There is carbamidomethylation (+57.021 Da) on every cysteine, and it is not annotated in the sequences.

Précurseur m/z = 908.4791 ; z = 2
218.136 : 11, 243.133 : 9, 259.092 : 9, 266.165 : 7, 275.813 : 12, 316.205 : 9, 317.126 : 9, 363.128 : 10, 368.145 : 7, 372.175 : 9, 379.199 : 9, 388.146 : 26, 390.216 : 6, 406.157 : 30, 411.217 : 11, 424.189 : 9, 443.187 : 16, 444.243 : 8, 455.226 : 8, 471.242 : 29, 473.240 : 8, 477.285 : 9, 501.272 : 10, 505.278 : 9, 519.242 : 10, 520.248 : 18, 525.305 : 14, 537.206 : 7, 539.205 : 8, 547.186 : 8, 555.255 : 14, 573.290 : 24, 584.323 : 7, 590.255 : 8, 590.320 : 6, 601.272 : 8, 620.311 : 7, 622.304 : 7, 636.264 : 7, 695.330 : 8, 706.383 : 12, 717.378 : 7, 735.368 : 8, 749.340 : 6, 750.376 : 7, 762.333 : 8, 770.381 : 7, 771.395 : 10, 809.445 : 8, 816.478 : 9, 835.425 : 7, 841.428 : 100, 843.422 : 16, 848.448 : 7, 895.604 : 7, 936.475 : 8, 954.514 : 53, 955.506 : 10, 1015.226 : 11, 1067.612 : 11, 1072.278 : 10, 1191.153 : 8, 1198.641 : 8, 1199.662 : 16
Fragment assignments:
ANM internal	317.126
EEF-H2O internal	388.146
EEF internal	406.157
b4	471.242
FMLL internal	505.278
y5	525.305
b6	749.340
y7	770.381
b15²⁺	835.425
y8	841.428
y15-NH3²⁺	843.422
y9	954.514
y10	1067.612
y11	1198.641
Interpretation: LVEEFMLLANMAVAHK [90%]
Molecular formula: C82H134N20O22S2; Mass error: +0.7 ppm; Bonds covered: 8 of 15; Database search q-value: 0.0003; Protein match: DIS3-like exonuclease 2 (Dis3l2, Q8CI75); Position in protein: 579-594; Neutral mass: 1814.944 Da; Order not shown by the fragments: L1-E4, N10-M11, A12-H15

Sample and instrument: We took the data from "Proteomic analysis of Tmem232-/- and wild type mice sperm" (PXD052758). Origin (species): Mus musculus. Sample details: material: sperm from caudal epididymis; time: 8 weeks old; multiplexed genotypes: Tmem232 knockout and wild type. The protease used was trypsin. Instrument of acquisition: timsTOF Pro. Charge deconvolution was applied to those fragments whose charge was readable.